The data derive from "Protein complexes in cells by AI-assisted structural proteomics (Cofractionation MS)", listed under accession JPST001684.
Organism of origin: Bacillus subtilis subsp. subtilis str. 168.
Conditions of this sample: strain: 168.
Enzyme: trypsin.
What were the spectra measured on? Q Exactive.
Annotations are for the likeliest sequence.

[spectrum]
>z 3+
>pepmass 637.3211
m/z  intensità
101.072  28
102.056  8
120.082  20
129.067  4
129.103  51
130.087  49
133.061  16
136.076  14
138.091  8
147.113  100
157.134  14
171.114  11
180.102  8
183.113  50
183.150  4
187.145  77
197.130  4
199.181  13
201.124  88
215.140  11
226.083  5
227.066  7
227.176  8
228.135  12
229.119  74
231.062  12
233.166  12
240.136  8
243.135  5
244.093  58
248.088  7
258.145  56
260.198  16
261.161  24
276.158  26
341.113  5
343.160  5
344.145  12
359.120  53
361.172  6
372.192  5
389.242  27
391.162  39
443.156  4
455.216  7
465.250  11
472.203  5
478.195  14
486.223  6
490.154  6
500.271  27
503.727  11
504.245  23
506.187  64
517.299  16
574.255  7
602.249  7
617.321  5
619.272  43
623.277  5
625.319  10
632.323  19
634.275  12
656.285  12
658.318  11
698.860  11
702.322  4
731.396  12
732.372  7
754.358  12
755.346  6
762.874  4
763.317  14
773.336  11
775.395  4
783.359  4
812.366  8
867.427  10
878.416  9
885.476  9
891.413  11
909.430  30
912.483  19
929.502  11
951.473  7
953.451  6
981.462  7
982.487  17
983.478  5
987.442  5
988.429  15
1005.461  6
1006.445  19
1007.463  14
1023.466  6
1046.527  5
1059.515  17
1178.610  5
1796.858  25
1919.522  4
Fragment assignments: none made
Rank 1: unassigned